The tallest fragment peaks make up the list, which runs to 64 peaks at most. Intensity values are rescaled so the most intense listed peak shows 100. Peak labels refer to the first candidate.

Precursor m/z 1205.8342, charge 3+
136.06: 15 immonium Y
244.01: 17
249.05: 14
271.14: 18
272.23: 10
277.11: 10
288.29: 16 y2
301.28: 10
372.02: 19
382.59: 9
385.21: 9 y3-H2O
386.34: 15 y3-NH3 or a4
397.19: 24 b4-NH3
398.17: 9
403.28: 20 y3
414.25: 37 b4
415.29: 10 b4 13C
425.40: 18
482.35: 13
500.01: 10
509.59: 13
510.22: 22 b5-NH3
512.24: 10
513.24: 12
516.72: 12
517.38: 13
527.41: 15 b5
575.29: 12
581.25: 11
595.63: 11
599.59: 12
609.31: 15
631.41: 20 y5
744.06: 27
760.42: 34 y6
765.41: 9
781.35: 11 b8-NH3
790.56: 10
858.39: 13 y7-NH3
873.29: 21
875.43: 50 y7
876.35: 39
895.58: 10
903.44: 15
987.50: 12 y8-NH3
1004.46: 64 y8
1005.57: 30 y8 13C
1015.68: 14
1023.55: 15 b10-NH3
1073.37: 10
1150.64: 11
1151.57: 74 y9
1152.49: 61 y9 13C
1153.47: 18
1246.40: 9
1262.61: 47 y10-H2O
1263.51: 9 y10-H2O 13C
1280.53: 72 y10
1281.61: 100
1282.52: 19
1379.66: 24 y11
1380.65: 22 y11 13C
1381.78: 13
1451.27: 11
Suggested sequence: LNEGIVGDLEDDDDNNDDDYVEFEDEDIDRI
Confidence: fairly confident, 90%
Next best: none in contention
Modifications: none; Molecular formula: C149H219N37O68; Precursor mass error: -0.2 ppm; Protein: Eukaryotic translation initiation factor 4C (At2g04520, A0A178VW73)

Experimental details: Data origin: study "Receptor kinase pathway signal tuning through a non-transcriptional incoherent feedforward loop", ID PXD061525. Material from Arabidopsis thaliana was analysed. Peptides were produced with trypsin as the protease. For these measurements the instrument was Orbitrap Fusion. MS2 resolution: low (0.5 m/z tolerance).